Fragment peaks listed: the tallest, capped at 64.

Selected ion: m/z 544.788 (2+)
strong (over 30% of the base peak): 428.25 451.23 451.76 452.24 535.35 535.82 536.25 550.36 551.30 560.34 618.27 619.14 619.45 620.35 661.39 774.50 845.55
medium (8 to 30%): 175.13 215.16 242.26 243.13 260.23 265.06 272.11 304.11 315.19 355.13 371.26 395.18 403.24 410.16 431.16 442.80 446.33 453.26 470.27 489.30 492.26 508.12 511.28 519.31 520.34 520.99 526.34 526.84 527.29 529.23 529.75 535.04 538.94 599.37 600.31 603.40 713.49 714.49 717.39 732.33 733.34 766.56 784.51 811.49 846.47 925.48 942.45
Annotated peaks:
| m/z | ion |
|---|---|
| 260.23 | y2 +LK |
| 446.33 | y3 +W |
| 560.34 | y4 +N |
| 661.39 | y5 +T |
| 774.50 | y6 +L |
| 451.76 | y7++ +Q |
| 315.19 | b3 +ADQ |
| 428.25 | b4 +L |
| 529.23 | b5 +T |
| 942.45 | b8 +NWL |
| 242.26 | y2-H2O |
| 410.16 | b4-H2O |
| 511.28 | b5-H2O |
| 811.49 | b7-H2O |
| 925.48 | b8-NH3 |
| 535.82 | parent-H2O++ |
Leading candidate: ADQLTNWLK - firm
Mods: none | Elemental formula: C49H77N13O15 | Explained intensity: 32% | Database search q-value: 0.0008 | From protein: AAA+ ATPase domain-containing protein (AB1Y20_001654, A0AB34KE80) | Residues: 4341-4349 | Order not fixed by the main ion series: A1-D2

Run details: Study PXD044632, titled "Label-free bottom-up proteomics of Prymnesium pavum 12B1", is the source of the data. Sample from Prymnesium parvum. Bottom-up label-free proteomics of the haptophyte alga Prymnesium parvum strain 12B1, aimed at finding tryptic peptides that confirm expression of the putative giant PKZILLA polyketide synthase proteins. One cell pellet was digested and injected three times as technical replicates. Experimental condition: strain: 12B1; material: lyophilized cell pellet; extract: tryptic peptides (urea/SDS lysate). Enzyme used for proteolysis: trypsin. Spectra were acquired by CID fragmentation; the instrument was Orbitrap Fusion. Fragment tolerance: 0.5 m/z.